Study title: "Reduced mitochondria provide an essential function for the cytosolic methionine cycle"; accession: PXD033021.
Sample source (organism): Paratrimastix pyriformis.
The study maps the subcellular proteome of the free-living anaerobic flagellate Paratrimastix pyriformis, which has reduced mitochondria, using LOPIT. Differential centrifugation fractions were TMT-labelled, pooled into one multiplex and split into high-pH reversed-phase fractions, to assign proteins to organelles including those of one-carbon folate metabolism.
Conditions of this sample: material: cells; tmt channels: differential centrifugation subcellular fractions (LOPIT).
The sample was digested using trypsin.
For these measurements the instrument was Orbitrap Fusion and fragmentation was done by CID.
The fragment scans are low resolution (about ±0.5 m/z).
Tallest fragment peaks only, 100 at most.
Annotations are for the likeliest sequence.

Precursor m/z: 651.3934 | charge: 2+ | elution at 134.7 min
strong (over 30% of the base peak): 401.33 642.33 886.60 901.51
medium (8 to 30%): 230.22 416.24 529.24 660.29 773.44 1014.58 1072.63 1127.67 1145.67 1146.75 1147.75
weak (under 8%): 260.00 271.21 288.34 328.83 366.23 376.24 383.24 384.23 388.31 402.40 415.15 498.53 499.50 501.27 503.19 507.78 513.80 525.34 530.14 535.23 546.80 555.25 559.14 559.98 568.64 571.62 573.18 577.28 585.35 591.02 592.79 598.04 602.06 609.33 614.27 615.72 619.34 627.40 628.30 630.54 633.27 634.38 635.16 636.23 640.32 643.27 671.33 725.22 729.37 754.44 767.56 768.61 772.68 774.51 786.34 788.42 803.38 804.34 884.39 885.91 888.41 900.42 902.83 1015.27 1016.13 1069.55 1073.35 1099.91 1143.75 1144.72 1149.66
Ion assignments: y2-17 271.21; y3-17 384.23; a1 388.31; y3 401.33; y3 iso1 402.40; b1 416.24; a2 501.27; b2 529.24; b2 iso1 530.14; y5 573.18; a3 614.27; y6 660.29; b4 729.37; y7 773.44; y7 iso1 774.51; b5 786.34; y8 886.60; b6 901.51; b7 1014.58; b8 1127.67
Sequences that fit:
  (+229.16)-WLLSGDLLR 99%
Mods: a TMT 6/10/11-plex tag on the N-terminus
Chemical formula: C58[13C]4H101N14[15N]O15
Precursor mass error: +1.3 ppm
Intensity explained: 62%
Bond coverage: 8 of 8
Residues the ladder does not order: none